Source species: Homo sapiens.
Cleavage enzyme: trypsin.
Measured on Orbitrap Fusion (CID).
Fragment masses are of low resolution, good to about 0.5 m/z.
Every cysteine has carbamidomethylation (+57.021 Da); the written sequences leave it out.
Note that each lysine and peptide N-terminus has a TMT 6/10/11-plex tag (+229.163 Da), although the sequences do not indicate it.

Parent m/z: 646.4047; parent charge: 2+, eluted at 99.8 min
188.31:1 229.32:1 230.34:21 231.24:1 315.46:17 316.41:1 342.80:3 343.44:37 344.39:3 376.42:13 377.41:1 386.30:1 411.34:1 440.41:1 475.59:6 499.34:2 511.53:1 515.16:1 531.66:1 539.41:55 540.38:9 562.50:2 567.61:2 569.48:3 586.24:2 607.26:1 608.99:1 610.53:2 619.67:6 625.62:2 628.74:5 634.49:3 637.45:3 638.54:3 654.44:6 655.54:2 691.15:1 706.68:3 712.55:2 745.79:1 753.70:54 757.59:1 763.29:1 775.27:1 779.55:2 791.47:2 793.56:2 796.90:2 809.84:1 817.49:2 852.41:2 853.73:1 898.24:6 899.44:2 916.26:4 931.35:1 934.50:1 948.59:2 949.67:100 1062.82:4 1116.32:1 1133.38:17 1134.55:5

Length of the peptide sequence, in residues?
Residues: 7.

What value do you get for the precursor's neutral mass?
Neutral mass = 2 × (m/z − 1.00728) = 1290.795 Da.

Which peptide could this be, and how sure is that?
LPVVDYK 0.99

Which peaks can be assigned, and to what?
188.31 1 unassigned
229.32 1 unassigned
230.34 21 unassigned
231.24 1 unassigned
315.46 17 a1
316.41 1 unassigned
342.80 3 unassigned
343.44 37 b1
344.39 3 unassigned
376.42 13 y1
377.41 1 y1 iso1
386.30 1 unassigned
411.34 1 unassigned
440.41 1 unassigned
475.59 6 y6^2+
499.34 2 unassigned
511.53 1 unassigned
515.16 1 unassigned
531.66 1 unassigned
539.41 55 y2 or b3
540.38 9 unassigned
562.50 2 unassigned
567.61 2 unassigned
569.48 3 unassigned
586.24 2 unassigned
607.26 1 unassigned
608.99 1 unassigned
610.53 2 unassigned
619.67 6 unassigned
625.62 2 unassigned
628.74 5 unassigned
634.49 3 unassigned
637.45 3 unassigned
638.54 3 unassigned
654.44 6 y3
655.54 2 y3 iso1
691.15 1 unassigned
706.68 3 unassigned
712.55 2 unassigned
745.79 1 unassigned
753.70 54 y4 or b5
757.59 1 unassigned
763.29 1 unassigned
775.27 1 unassigned
779.55 2 unassigned
791.47 2 unassigned
793.56 2 unassigned
796.90 2 unassigned
809.84 1 unassigned
817.49 2 unassigned
852.41 2 y5
853.73 1 unassigned
898.24 6 unassigned
899.44 2 unassigned
916.26 4 unassigned
931.35 1 unassigned
934.50 1 unassigned
948.59 2 unassigned
949.67 100 y6
1062.82 4 unassigned
1116.32 1 unassigned
1133.38 17 unassigned
1134.55 5 unassigned

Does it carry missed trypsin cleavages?
Count: 0.

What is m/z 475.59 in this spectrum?
The peak at m/z 475.59 is assigned to y6^2+, which represents the last 6 residues (PVVDYK), charge 2+.

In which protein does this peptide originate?
Chymotrypsin-like elastase family member 3A (CELA3A, P09093), residues 180 to 186.